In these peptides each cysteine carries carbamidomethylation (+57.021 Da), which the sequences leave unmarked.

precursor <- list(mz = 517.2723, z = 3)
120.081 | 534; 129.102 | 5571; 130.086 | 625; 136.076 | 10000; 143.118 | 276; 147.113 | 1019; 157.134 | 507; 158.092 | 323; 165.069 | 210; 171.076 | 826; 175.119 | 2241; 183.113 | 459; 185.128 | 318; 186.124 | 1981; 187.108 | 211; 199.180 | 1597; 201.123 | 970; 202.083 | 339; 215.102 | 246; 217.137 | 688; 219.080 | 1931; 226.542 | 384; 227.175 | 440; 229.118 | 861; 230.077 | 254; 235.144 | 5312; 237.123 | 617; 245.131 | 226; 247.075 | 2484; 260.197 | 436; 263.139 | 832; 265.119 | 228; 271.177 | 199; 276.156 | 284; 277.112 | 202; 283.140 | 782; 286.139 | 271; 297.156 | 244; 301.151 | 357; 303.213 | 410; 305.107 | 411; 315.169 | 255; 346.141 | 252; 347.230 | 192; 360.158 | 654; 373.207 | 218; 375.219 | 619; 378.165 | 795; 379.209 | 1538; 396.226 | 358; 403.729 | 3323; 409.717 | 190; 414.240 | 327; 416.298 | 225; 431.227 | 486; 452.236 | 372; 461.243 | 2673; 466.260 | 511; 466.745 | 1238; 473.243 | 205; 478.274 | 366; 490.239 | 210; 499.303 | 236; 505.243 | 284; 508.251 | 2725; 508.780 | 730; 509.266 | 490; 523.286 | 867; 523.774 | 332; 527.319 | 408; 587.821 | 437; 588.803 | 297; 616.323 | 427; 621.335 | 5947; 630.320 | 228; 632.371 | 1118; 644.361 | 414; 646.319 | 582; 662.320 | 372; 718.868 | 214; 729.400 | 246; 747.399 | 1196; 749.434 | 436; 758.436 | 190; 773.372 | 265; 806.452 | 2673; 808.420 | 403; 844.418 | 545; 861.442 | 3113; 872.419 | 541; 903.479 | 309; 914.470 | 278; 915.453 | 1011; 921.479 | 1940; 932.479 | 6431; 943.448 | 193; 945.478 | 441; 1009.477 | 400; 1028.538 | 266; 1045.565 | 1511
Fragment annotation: [(147.113, "y1"), (260.197, "y2"), (347.230, "y3"), (872.419, "y7"), (1009.477, "y8"), (505.243, "y8++"), (662.320, "y11++"), (718.868, "y12++"), (227.175, "b2"), (129.102, "y1-H2O"), (130.086, "y1-NH3"), (808.420, "y7-CH4SO"), (945.478, "y8-CH4SO"), (473.243, "y8-CH4SO++"), (630.320, "y11-CH4SO++"), (199.180, "a2"), (136.076, "imm. Y")]
Hits: {"LLNSIHTM[+15.9949]NYSLK": "very strong, 99%"}
Mods: oxidation on M8; Precursor mass error: -1.3 ppm; Explained intensity: 23%; Cleavages seen: 7 of 12; Observed mass: 1548.795 Da

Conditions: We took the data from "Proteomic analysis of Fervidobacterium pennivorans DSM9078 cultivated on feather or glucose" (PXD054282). Material from Fervidobacterium pennivorans DSM 9078 was analysed. Proteins were digested with trypsin. Run on Orbitrap Exploris 480.